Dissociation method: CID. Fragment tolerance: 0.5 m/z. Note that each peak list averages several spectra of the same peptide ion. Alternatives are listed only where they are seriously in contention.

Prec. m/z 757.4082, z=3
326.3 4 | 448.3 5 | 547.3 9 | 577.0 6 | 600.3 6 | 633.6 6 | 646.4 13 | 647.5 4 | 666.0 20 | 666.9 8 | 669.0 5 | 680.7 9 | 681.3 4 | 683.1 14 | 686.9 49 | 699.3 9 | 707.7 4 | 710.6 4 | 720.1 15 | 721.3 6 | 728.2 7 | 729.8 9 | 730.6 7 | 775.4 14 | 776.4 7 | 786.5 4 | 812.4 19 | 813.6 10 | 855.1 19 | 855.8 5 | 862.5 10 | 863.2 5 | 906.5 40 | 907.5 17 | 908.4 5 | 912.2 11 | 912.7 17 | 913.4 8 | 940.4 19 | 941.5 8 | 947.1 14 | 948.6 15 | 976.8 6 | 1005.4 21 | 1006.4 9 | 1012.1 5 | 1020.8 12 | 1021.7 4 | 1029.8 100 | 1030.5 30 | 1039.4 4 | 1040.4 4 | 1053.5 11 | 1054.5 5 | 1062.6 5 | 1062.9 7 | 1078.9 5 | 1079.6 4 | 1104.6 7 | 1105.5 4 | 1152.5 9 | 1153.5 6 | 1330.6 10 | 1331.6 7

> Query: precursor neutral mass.
2269.203 Da, where the mass equals 3 times (m/z − 1.00728).

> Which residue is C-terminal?
Lysine (K)

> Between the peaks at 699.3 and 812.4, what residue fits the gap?
The gap is 113.1, which matches leucine or isoleucine (L/I), residue mass 113.1.

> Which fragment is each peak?
448.3 y4, 547.3 y5 +V, 646.4 y6 +V, 775.4 y7 +E, 906.5 y8 +M, 1005.4 y9 +V, 1104.6 y10 +V, 1330.6 y12 +PE, 666.0 y12^2, 729.8 y13^2 +K, 786.5 y14^2 +L, 855.1 y15^2 +H, 912.7 y16^2 +D, 1029.8 y18^2 +YA, 686.9 y18^3, 699.3 b6, 812.4 b7 +L, 940.4 b8 +K, 633.6 b11^2 +PEV, 683.1 b12^2 +V, 862.5 b15^2 +MEV, 912.2 b16^2 +V, 1012.1 b18^2 +EA, 1062.6 b19^2 +T, 681.3 b6-H2O, 1053.5 b19-H2O^2, 647.5 y6 M+1, 776.4 y7 M+1, 813.6 b7 M+1, 907.5 y8 M+1, 941.5 b8 M+1, 1006.4 y9 M+1, 1105.5 y10 M+1, 1331.6 y12 M+1

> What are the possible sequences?
IVYADHLKPEVVMEVVEATK 0.99